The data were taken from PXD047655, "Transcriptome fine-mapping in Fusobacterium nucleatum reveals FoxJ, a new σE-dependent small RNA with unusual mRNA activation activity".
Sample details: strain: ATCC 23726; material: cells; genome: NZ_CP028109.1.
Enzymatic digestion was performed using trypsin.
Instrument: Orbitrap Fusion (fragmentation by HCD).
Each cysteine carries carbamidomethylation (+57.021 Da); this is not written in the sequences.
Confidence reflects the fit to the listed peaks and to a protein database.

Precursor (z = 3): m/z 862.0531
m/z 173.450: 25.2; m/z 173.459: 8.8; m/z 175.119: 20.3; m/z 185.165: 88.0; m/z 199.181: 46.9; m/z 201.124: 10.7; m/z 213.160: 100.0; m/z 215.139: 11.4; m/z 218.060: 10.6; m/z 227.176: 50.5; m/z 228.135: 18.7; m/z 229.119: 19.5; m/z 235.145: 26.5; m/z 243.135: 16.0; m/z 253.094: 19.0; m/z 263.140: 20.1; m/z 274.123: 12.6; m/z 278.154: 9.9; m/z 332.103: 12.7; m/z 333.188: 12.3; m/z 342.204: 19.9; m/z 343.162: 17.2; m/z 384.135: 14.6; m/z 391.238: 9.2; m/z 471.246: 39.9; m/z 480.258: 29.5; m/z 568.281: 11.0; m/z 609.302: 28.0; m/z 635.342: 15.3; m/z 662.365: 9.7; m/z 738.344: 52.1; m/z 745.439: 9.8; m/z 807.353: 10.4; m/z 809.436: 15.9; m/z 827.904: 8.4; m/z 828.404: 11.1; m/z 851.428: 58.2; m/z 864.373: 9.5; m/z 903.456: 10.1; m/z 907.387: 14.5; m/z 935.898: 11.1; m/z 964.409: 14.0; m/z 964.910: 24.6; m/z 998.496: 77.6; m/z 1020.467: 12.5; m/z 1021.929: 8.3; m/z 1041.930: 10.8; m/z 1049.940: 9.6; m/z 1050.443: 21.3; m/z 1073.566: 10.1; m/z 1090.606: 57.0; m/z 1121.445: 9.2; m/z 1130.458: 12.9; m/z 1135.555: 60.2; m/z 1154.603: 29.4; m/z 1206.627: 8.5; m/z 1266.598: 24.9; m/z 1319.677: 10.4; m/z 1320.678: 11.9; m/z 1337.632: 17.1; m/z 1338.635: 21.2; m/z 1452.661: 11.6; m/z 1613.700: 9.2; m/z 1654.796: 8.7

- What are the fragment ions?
  y1 175.119, a2 185.165, int. LI-CO 199.181, b2 213.160, int. IE-CO 215.139, int. CG 218.060, int. LI 227.176, int. IE 243.135, int. IC 274.123, int. CGN 332.103, y3 333.188, y4 480.258, y9^2+ 568.281, y5 609.302, y6 738.344, y7 851.428, y15^2+ 907.387, y16^2+ 935.898, y17^2+ 964.409, y17^2+ isotope 964.910, y8 998.496, y19^2+ 1049.940, y19^2+ isotope 1050.443, y20-NH3^2+ 1121.445, y9 1135.555, y10 1266.598, y11 1337.632, y11 isotope 1338.635, y12 1452.661

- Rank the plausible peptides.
  VLICGNGGSNCDAMHFIEEFTGR (confidence 0.99)

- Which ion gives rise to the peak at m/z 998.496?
  m/z 998.496: y8, the last 8 residues (FIEEFTGR), charge 1+.